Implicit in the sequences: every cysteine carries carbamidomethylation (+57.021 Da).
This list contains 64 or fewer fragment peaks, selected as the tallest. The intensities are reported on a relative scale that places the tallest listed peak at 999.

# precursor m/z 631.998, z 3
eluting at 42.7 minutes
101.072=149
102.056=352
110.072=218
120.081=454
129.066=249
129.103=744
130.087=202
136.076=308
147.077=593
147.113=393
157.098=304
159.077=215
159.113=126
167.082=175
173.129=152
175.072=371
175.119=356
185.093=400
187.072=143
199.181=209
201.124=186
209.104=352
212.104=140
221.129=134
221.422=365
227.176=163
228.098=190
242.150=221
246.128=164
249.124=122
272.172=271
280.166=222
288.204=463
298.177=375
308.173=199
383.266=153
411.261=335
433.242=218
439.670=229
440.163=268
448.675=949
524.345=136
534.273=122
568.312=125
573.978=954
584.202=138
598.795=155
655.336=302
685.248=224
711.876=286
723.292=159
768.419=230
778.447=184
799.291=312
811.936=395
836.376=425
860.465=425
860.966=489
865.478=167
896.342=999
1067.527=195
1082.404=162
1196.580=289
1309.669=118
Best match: SSPSLLIESDSPDKYKK (confidence 0.99)
Modifications: none
Formula: C83H136N20O30
Share of listed intensity explained: 45%
Backbone bonds with an ion: 10 of 16
From protein: FYVE, RhoGEF and PH domain-containing protein 5 (FGD5, Q6ZNL6)
Protein's organism: Homo sapiens
Precursor neutral mass: 1892.972 Da
Residues whose order the peaks leave open: S9-D10, P12-K16
Interpreted peaks: imm. E = 102.056, y1-H2O = 129.103, y1-NH3 = 130.087, imm. Y = 136.076, a2 = 147.077, y1 = 147.113, b2 = 175.072, int(PSL-H2O) = 280.166, int(PSL) = 298.177, int(PSLL) = 411.261, y7++ = 433.242, int(PSLLI) = 524.345, y9++ = 534.273, y15+++ = 573.978, y10++ = 598.795, y11++ = 655.336, y12++ = 711.876, y13++ = 768.419, y6 = 778.447, y14++ = 811.936, y15++ = 860.465, y15++ iso1 = 860.966, y7 = 865.478, y9 = 1067.527, y10 = 1196.580, y11 = 1309.669

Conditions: The sample was sourced from Homo sapiens. Sample conditions: material: kidney tissue; method: LC-MS/MS, Q Exactive HF. Peptides were produced with trypsin as the protease. Peptide fragmentation: HCD.